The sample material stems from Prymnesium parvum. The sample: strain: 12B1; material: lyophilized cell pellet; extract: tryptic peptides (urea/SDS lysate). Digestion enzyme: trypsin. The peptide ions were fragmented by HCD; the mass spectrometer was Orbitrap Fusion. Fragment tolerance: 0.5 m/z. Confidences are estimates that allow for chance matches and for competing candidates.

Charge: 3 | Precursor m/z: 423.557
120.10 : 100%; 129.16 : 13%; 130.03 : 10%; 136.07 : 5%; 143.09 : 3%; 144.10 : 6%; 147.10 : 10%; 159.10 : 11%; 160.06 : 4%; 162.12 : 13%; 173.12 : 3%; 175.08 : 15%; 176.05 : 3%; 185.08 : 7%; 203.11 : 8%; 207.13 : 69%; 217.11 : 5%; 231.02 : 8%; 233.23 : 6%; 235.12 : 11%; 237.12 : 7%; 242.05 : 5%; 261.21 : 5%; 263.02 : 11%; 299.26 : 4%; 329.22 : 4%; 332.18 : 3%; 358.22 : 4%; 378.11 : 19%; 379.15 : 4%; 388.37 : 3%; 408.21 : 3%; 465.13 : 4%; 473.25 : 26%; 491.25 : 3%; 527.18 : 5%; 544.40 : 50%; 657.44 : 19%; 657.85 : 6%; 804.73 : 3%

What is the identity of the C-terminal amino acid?
It is arginine (R).

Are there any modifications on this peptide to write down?
No, nothing to report.

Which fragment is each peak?
y1+: 175.08
y4+: 473.25
y5+: 544.40
y6+: 657.44
y6++: 329.22
b2+: 235.12
b4+: 465.13
b2-H2O+: 217.11
b3-H2O+: 332.18
a2+: 207.13
Imm-F: 120.10

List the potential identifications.
SFDDFLAGLKR
Estimated confidence: firm

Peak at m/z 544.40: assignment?
The identity of the m/z 544.40 peak is y5+: the last 5 residues (AGLKR), charge 1+.

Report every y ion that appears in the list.
y1, y4, y5 and y6.